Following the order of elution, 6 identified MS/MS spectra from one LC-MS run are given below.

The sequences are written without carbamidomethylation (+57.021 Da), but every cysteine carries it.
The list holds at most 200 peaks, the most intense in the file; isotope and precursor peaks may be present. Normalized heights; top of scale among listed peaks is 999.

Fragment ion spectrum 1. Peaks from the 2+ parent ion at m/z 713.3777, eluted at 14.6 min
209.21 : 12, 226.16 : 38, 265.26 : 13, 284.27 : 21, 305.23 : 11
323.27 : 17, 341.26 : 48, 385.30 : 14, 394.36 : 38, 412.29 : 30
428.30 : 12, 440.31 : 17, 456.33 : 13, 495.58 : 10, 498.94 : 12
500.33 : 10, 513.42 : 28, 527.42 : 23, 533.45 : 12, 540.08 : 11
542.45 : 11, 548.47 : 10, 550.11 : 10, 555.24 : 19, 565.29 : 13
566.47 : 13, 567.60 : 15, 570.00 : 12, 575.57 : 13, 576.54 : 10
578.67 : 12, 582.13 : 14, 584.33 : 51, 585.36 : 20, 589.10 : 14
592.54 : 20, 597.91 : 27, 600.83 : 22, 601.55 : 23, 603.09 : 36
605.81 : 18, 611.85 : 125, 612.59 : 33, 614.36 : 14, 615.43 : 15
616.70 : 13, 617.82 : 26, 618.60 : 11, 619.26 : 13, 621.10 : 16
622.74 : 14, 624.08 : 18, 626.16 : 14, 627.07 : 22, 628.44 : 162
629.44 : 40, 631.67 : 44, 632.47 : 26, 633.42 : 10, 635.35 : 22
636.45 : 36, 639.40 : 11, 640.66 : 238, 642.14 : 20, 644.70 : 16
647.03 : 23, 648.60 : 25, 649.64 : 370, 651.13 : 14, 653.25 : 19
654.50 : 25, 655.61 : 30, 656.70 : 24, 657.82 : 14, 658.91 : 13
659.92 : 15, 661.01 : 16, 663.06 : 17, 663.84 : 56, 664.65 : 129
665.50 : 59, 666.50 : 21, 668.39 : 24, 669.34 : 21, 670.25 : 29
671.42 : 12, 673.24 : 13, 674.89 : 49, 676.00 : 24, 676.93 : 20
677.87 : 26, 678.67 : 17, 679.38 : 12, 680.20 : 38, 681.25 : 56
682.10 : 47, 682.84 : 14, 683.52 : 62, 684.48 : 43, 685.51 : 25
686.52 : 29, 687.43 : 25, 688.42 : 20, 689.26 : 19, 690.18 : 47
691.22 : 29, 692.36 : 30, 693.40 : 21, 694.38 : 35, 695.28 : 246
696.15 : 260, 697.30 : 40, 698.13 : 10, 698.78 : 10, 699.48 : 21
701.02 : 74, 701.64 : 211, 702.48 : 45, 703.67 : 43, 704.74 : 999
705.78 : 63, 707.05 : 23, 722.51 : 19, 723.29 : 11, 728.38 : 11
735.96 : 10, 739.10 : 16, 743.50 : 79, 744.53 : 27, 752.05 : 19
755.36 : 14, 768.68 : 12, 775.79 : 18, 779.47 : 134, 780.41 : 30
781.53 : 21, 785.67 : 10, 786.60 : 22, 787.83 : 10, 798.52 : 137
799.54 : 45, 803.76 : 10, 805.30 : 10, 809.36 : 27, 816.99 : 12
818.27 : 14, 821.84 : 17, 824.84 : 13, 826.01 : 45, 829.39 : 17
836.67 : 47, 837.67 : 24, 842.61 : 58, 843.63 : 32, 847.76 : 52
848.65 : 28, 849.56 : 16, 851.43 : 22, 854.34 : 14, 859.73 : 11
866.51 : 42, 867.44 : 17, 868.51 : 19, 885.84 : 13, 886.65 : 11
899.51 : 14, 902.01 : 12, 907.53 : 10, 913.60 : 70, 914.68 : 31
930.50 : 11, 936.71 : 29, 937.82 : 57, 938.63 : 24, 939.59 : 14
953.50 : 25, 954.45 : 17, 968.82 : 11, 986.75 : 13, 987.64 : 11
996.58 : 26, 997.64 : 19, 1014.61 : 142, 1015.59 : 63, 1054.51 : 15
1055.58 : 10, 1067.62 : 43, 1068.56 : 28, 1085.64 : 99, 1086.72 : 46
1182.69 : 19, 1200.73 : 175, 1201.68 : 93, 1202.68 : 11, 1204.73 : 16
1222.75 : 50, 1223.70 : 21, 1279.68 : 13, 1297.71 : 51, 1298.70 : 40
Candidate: KPWTAVDTSVHGK
P(correct): 99%
Mods: none | Taxon: Rattus norvegicus | Neutral mass: 1424.741 Da
Identified fragments: y3 = 341.26, b3-H2O = 394.36, b3 = 412.29, b4 = 513.42, y5 = 527.42, b11(2+) = 611.85, y6 = 628.44, y6 M+1 = 629.44, b12(2+) or y12-H2O(2+) = 640.66, y12(2+) = 649.64, b6 = 683.52, p-H2O(2+) = 704.74, y7 = 743.50, y7 M+1 = 744.53, b7 = 798.52, b7 M+1 = 799.54, y8 = 842.61, y8 M+1 = 843.63, y9 = 913.60, y9 M+1 = 914.68, y10-H2O = 996.58, y10 = 1014.61, y10 M+1 = 1015.59, b10-H2O = 1067.62, b10 = 1085.64, b10 M+1 = 1086.72, y11 = 1200.73, y11 M+1 = 1201.68, b11 = 1222.75, b11 M+1 = 1223.70, y12 = 1297.71, y12 M+1 = 1298.70

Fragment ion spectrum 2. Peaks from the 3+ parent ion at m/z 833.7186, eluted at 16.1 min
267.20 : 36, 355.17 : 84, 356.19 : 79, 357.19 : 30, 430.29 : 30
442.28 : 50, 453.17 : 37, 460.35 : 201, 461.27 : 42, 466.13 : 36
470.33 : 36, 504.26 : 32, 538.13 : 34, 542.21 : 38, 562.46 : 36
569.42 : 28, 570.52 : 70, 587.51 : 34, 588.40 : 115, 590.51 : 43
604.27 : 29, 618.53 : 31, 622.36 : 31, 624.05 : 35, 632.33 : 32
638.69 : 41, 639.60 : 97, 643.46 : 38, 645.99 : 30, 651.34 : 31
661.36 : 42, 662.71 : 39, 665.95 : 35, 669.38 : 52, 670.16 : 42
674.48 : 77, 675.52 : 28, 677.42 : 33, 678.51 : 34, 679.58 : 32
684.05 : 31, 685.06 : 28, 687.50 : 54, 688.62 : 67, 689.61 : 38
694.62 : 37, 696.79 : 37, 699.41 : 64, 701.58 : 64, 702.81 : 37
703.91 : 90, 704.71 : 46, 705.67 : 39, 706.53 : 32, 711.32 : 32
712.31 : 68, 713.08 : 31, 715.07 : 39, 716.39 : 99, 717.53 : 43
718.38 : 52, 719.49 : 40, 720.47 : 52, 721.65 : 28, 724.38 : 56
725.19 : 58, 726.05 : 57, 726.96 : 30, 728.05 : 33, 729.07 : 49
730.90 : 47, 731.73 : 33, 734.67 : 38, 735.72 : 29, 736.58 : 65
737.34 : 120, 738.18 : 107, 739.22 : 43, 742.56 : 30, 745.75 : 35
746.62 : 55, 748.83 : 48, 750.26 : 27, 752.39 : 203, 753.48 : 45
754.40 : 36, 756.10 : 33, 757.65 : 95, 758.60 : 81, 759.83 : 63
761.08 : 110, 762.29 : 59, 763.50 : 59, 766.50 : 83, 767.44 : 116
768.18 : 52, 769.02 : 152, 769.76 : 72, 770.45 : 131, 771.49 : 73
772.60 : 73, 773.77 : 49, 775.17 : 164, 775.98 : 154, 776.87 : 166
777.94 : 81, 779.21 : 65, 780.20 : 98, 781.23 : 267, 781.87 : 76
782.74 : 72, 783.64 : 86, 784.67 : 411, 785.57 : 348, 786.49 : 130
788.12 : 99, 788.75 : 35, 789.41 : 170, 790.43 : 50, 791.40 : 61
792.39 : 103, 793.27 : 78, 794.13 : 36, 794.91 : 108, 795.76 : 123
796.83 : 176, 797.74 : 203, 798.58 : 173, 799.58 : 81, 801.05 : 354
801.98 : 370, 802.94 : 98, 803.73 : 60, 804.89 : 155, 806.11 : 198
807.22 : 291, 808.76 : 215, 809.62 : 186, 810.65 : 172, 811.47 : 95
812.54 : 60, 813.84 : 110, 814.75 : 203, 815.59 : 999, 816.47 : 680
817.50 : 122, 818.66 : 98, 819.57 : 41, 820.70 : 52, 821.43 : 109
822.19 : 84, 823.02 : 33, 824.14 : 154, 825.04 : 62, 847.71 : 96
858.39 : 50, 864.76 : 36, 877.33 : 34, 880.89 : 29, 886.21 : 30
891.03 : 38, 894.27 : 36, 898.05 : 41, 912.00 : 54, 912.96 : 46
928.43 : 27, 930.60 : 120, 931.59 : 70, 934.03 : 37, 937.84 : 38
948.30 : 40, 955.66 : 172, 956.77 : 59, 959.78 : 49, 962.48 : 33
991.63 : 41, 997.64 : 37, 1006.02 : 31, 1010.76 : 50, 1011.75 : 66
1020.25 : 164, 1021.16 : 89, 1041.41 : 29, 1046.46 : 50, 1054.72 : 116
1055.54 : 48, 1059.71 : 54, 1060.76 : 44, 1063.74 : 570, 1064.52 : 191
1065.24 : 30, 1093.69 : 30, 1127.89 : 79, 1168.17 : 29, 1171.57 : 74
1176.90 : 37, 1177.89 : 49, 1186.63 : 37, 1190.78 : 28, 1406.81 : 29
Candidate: SASKSESEGTEESMETLQKPSEK
P(correct): 99%
Mods: none | Neutral mass: 2498.134 Da
Identified fragments: y4 = 460.35, y5 = 588.40, y11(2+) = 639.60, y12(2+) = 703.91, y6 = 716.39, y6 M+1 = 717.53, y21(3+) = 781.23, b8-NH3 = 789.41, b8-NH3 M+1 = 790.43, y22(3+) = 804.89, y15(2+) = 847.71, y8 = 930.60, y8 M+1 = 931.59, y17(2+) = 955.66, y18(2+) = 1020.25, y19(2+) = 1063.74

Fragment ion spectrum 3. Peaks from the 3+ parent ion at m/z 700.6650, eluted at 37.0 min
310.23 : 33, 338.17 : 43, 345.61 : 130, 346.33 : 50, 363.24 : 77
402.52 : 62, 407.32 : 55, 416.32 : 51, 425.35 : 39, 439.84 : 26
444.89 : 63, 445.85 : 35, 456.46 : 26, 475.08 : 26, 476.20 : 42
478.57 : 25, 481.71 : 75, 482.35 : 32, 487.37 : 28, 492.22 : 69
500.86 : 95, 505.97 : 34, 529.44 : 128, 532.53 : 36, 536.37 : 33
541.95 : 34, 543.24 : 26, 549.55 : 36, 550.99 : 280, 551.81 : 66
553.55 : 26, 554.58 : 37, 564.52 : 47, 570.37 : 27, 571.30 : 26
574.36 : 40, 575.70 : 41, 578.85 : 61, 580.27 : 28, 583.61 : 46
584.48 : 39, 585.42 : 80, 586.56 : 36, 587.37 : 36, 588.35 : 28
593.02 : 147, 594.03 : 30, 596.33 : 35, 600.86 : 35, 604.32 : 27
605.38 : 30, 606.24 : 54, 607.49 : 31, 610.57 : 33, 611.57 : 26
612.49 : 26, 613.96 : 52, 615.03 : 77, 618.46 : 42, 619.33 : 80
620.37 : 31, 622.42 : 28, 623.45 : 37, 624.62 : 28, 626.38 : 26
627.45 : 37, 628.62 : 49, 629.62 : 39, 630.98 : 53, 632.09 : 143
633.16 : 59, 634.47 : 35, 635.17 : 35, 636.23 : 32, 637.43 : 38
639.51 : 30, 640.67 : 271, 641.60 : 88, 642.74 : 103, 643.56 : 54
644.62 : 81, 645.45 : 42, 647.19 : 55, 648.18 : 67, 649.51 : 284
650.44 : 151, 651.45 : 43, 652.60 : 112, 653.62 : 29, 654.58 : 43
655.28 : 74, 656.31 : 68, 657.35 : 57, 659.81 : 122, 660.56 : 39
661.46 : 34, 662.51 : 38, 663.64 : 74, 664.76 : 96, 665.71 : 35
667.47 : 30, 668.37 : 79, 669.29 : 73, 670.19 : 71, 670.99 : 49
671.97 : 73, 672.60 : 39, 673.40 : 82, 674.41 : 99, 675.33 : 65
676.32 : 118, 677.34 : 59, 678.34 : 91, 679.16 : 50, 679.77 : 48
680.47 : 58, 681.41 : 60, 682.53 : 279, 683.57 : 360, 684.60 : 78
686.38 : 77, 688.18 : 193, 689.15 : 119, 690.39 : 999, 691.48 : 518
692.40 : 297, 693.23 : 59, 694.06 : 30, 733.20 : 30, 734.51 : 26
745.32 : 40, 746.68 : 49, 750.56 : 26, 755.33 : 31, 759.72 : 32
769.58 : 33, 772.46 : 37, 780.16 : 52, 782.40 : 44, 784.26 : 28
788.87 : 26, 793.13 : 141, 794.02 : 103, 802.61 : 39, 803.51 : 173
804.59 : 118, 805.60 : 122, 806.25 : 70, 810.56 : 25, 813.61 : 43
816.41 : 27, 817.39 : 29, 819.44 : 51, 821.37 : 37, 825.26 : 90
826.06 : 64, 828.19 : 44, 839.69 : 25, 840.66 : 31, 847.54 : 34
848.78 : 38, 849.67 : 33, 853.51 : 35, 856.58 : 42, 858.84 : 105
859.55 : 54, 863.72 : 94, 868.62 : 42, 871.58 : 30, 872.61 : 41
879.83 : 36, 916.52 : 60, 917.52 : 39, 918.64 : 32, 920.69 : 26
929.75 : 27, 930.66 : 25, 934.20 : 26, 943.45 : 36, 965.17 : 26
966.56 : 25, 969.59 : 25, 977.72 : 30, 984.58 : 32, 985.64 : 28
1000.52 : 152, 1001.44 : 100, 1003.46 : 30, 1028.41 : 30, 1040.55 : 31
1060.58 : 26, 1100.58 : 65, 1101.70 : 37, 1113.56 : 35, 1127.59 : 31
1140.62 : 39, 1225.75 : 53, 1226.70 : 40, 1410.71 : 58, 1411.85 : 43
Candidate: GDFTAHENQPSLLPTGCQK
P(correct): 99%
Mods: only the fixed ones | Taxon: Rattus norvegicus | Neutral mass: 2098.973 Da
Identified fragments: b9(2+) = 500.86, y10(2+) = 550.99, b11(2+) = 593.02, b12(2+) = 649.51, y6-NH3 = 673.40, y6 = 690.39, y6 M+1 = 691.48, y7 = 803.51, y8 = 916.52, y8 M+1 = 917.52, b9 = 1000.52, b9 M+1 = 1001.44, b13 = 1410.71, b13 M+1 = 1411.85

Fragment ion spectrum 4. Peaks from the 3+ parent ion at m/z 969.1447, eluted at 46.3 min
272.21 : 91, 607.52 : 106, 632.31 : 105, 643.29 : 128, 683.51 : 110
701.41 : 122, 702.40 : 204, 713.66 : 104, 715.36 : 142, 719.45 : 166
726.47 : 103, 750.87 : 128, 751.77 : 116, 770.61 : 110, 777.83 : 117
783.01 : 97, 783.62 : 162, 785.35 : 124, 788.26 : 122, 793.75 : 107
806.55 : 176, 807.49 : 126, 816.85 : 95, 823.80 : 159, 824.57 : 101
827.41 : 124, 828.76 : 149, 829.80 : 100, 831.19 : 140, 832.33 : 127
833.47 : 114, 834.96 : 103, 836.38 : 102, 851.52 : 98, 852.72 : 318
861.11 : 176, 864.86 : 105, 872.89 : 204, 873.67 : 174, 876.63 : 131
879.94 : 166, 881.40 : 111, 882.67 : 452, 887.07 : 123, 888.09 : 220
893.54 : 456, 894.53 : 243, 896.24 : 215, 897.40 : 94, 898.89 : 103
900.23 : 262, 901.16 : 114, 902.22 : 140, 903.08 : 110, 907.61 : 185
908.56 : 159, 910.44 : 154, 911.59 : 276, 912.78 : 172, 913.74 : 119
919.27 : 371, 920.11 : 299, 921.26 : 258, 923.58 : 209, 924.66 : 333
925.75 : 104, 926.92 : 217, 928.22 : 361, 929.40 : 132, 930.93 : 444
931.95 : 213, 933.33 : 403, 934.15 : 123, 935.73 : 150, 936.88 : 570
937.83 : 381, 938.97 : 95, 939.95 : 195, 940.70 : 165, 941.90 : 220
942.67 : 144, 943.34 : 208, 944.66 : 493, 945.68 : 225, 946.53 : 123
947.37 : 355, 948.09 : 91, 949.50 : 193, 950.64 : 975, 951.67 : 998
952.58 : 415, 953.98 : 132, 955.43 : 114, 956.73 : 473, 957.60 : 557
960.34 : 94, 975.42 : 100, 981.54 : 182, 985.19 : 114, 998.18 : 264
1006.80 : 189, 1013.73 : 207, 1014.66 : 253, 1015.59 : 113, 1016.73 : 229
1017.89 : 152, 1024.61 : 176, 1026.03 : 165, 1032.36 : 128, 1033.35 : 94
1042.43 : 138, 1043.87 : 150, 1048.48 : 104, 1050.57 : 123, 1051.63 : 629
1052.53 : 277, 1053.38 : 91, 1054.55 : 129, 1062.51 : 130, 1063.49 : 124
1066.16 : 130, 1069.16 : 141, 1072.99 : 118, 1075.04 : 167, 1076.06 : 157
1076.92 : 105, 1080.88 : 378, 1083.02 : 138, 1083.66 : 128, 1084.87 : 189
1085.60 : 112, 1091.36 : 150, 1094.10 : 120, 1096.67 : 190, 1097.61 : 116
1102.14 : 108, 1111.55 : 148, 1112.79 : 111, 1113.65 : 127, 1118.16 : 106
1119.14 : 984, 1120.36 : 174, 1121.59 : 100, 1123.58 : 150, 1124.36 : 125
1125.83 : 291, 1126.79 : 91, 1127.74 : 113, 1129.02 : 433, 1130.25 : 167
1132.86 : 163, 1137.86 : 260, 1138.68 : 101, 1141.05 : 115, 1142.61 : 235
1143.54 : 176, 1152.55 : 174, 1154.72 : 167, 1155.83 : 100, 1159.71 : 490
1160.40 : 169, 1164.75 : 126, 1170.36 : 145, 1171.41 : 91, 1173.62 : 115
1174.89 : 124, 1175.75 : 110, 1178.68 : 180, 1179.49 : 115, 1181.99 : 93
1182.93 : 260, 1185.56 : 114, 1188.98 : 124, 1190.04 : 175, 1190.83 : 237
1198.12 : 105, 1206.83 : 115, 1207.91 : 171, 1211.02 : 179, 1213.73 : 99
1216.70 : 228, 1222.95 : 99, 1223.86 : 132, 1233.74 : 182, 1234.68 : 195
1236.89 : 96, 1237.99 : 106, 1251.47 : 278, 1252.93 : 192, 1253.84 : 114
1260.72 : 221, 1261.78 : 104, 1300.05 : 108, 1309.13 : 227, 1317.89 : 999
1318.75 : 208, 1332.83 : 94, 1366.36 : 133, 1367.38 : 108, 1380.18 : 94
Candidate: KLTVCPESVQPLSSQSLSASSSTGSDPR
P(correct): 90%
Mods: only the fixed ones | Taxon: Rattus norvegicus | Neutral mass: 2904.412 Da
Identified fragments: y2 = 272.21, y6 = 632.31, y7 = 719.45, y18(2+) = 882.67, y9 = 893.54, y9 M+1 = 894.53, b17(2+) = 928.22, y11 = 1051.63, y11 M+1 = 1052.53, b10 = 1142.61, b10 M+1 = 1143.54, b24(2+) = 1216.70, b26(2+) = 1317.89, y26(2+) = 1332.83, b27(2+) = 1366.36

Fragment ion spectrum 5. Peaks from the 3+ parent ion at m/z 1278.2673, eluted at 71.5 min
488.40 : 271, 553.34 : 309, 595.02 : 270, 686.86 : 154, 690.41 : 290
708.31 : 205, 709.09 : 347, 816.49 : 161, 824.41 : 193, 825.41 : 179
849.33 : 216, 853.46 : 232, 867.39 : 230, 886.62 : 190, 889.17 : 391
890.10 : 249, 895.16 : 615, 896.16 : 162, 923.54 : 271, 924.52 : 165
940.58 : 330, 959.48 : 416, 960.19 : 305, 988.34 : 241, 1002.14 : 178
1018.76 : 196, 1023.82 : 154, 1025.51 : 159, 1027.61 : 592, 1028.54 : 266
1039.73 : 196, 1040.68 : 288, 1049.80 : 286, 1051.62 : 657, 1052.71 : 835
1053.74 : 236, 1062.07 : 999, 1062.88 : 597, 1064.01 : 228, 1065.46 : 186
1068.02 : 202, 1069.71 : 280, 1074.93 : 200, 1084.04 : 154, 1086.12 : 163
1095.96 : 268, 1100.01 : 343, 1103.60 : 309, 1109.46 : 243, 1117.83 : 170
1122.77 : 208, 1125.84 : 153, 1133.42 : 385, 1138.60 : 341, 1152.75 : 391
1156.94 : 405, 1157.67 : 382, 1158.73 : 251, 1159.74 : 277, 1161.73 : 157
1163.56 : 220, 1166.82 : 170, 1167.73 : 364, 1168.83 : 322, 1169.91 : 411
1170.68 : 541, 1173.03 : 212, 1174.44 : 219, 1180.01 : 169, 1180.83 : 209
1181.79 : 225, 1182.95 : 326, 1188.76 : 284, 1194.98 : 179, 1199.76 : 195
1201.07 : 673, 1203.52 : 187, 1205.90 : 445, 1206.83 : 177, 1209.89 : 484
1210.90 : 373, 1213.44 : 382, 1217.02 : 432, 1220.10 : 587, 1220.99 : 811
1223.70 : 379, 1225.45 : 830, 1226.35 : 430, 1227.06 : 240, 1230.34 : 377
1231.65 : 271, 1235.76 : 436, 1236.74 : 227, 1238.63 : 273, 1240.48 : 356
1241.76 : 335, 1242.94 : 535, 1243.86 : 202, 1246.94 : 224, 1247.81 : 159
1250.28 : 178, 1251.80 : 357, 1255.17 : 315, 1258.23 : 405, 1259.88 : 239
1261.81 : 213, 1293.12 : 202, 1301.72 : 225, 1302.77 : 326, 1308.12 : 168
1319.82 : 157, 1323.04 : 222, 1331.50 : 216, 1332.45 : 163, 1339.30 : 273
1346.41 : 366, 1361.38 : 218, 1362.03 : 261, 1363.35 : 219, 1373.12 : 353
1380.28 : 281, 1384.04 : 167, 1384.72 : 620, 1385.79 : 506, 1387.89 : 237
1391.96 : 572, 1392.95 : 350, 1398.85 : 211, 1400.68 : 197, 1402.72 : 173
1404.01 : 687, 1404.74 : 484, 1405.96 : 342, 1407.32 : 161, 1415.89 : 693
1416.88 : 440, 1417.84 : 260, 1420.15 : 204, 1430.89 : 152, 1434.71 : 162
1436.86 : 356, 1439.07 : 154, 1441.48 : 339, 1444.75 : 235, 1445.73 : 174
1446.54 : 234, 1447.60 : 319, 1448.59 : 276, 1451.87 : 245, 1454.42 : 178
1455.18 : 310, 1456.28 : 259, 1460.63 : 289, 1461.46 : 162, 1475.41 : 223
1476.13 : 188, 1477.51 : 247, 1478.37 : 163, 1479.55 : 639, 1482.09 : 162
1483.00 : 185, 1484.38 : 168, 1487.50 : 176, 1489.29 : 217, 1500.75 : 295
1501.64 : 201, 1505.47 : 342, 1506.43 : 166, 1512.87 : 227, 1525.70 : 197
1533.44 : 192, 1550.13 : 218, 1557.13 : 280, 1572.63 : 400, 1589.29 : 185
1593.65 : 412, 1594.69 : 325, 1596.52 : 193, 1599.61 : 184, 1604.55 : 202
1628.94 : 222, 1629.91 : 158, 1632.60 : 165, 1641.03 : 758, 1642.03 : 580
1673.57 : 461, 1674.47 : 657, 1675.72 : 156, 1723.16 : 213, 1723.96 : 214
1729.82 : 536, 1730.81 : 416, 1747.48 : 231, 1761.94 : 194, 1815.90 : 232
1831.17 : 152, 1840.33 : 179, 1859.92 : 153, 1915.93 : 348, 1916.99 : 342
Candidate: SPRPDASIVQHINPFEEGETEDDLESSYSDVTIR
P(correct): 99%
Mods: none | Taxon: Rattus norvegicus | Neutral mass: 3831.780 Da
Identified fragments: y4 = 488.40, b5 = 553.34, b11(2+) = 595.02, y6 = 690.41, b8 = 824.41, y7 = 853.46, b16(2+) = 895.16, b9 = 923.54, b9 M+1 = 924.52, y8 = 940.58, b17(2+) = 959.48, y9 = 1027.61, y9 M+1 = 1028.54, b10 = 1051.62, b19(2+) = 1052.71, b21(2+) = 1167.73, b11-H2O = 1170.68, b11 = 1188.76, y21(2+) = 1209.89, b22(2+) = 1225.45, b12 = 1301.72, y23(2+) = 1323.04, b24(2+) = 1339.30, y12 = 1384.72, y12 M+1 = 1385.79, y24(2+) = 1391.96, b25(2+) = 1404.01, b13 = 1415.89, b13 M+1 = 1416.88, y26(2+) = 1505.47, b14 = 1512.87, y29(2+) = 1641.03, b30(2+) = 1673.57, y15 = 1729.82, y15 M+1 = 1730.81, y17 = 1915.93, y17 M+1 = 1916.99

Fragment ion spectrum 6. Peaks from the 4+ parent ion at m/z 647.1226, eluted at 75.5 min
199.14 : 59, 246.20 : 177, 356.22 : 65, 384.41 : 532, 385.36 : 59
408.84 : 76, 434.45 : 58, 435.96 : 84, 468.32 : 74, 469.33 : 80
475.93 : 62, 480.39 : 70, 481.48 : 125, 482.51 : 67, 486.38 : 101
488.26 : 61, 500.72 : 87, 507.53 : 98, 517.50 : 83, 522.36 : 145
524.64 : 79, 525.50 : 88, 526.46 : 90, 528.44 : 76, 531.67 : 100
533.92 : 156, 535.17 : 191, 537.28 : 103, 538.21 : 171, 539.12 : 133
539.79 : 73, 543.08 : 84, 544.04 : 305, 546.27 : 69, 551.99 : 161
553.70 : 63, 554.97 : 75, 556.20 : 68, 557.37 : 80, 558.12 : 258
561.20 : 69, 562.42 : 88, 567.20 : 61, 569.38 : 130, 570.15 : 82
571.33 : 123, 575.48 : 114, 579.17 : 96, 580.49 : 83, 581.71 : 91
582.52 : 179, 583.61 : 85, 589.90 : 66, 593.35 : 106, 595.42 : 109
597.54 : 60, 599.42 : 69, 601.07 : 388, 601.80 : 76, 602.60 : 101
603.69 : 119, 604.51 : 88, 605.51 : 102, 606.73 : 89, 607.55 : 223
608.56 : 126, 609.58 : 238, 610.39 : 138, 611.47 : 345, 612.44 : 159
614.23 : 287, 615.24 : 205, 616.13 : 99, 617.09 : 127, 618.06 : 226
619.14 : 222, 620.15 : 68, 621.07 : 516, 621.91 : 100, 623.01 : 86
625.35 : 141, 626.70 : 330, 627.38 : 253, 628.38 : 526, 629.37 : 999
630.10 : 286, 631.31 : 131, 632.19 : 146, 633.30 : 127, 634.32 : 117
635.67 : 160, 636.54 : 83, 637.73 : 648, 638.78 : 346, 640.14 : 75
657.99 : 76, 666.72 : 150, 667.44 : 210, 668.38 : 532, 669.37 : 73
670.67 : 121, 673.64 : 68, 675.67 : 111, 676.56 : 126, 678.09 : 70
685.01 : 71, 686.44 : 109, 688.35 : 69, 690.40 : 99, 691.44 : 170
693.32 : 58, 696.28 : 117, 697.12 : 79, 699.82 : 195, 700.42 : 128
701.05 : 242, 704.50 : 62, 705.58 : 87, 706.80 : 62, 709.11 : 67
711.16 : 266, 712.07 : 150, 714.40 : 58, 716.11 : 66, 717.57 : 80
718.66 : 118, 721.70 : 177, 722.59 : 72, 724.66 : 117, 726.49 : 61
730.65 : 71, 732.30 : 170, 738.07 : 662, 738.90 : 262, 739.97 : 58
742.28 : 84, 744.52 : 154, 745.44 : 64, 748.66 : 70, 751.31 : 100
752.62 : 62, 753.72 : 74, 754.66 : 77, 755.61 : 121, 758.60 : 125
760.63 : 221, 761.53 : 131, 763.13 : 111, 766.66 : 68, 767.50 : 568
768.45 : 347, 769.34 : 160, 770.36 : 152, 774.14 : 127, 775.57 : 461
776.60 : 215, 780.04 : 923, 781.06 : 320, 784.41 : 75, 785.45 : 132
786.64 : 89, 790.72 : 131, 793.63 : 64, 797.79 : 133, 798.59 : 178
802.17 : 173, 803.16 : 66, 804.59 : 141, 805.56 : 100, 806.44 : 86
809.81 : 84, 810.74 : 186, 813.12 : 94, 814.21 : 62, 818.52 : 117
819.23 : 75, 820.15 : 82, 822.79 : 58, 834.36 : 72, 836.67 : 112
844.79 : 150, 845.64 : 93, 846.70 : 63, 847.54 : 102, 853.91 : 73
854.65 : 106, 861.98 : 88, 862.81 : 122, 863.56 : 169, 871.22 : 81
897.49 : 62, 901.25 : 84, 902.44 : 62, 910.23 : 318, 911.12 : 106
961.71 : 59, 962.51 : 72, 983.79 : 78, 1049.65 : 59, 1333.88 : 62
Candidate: GVAGALRPLLQSAVPATSEPPVLDVK
P(correct): 90%
Mods: none | Taxon: Rattus norvegicus | Neutral mass: 2584.461 Da
Identified fragments: y2 = 246.20, b5 = 356.22, y7(2+) = 384.41, b6 = 469.33, b12(2+) = 582.52, b13(2+) = 618.06, b7 = 625.35, b14(2+) or y13-H2O(2+) = 667.44, y13(2+) = 676.56, b8-H2O = 704.50, b15(2+) = 716.11, y15(2+) = 755.61, y7 = 767.50, y7 M+1 = 768.45, b17(2+) = 802.17, b19(2+) = 910.23, b14 = 1333.88

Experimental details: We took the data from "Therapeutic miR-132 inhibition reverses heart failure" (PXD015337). The sample material stems from Rattus norvegicus. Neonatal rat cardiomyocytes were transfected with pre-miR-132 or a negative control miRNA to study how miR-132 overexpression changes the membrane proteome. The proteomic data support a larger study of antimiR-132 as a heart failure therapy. Sample conditions: material: neonatal rat cardiomyocytes, membrane protein fraction. The peptides result from digestion with trypsin. MS/MS acquired on Orbitrap Fusion Lumos. Fragment masses are of low resolution, good to about 0.5 m/z.